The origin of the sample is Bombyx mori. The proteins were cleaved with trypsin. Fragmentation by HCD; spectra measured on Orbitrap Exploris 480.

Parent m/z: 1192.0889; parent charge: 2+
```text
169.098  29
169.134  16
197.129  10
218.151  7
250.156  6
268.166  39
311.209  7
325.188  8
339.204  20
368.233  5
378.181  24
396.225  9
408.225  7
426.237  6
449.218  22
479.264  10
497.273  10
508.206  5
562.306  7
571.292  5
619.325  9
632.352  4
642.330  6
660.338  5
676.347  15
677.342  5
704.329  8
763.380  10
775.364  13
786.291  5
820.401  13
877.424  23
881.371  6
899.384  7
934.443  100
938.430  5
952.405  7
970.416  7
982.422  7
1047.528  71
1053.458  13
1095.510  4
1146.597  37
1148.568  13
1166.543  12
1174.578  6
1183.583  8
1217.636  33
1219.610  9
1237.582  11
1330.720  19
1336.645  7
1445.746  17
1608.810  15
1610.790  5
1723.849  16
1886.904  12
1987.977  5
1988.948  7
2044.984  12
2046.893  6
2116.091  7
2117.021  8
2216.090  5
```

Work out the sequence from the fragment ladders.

The precursor sits at m/z 1192.0889 with charge 2+, so the neutral mass is 2382.163 Da.

Start at 19.018 (water plus a proton) and follow the y series from the C-terminus:
y2 218.151: +199.133 = maybe A + K; order not shown
y3 378.181: +160.030 = C(+57.02)
y4 449.218: +71.037 = A
y5 562.306: +113.088 = L/I
y6 619.325: +57.019 = G
y7 676.347: +57.022 = G
y8 763.380: +87.033 = S
y9 820.401: +57.021 = G
y10 877.424: +57.023 = G
y11 934.443: +57.019 = G
y12 1047.528: +113.085 = L/I
y13 1146.597: +99.069 = V
y14 1217.636: +71.039 = A
y15 1330.720: +113.084 = L/I
y16 1445.746: +115.026 = D
y17 1608.810: +163.064 = Y
y18 1723.849: +115.039 = D
y19 1886.904: +163.055 = Y
y21 2044.984: +158.080 = maybe A + S, or G + T; order not shown
Spacing between the final y ion and MH+: 338.19 = a stretch of undetermined residues

b ladder from the N-terminus, baseline proton = 1.007:
b2 169.098: +168.091 = maybe A + P; order not shown
b3 268.166: +99.068 = V
b4 339.204: +71.038 = A
b5 396.225: +57.021 = G
b6 497.273: +101.048 = T
b7 660.338: +163.065 = Y
b8 775.364: +115.026 = D
b9 938.430: +163.066 = Y
b10 1053.458: +115.028 = D
b11 1166.543: +113.085 = L/I
b12 1237.582: +71.039 = A
b13 1336.645: +99.063 = V

The steps fix [gap 168.091]VAGTYDYDLAVLGGGSGGLAC[+57.0215][gap 199.133], where a mass stands for residues that they leave open. L = Leu or Ile.

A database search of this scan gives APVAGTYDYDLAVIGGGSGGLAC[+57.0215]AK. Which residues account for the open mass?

168.091 Da is AP, whose residues add up to 168.090.
199.133 Da is AK, whose residues add up to 199.132.
Peptide mass: 2382.153 Da (calculated).

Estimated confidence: almost certain
Labelled peaks:
y2 218.151
y3 378.181
y4 449.218
y5 562.306
y6 619.325
y7 676.347
y8 763.380
y9 820.401
y10 877.424
y11 934.443
y12 1047.528
y13 1146.597
y14 1217.636
y15 1330.720
y16 1445.746
y17 1608.810
y18 1723.849
y19 1886.904
y21 2044.984
b2 169.098
b3 268.166
b4 339.204
b5 396.225
b6 497.273
b7 660.338
b8 775.364
b9 938.430
b10 1053.458
b11 1166.543
b12 1237.582
b13 1336.645
b3-H2O 250.156
b6-H2O 479.264
b7-H2O 642.330
a4 311.209
a5 368.233
precursor-NH3++ 1183.583
internal-PV-CO 169.134
internal-PV 197.129
internal-PVAG 325.188
internal-PVAGT 426.237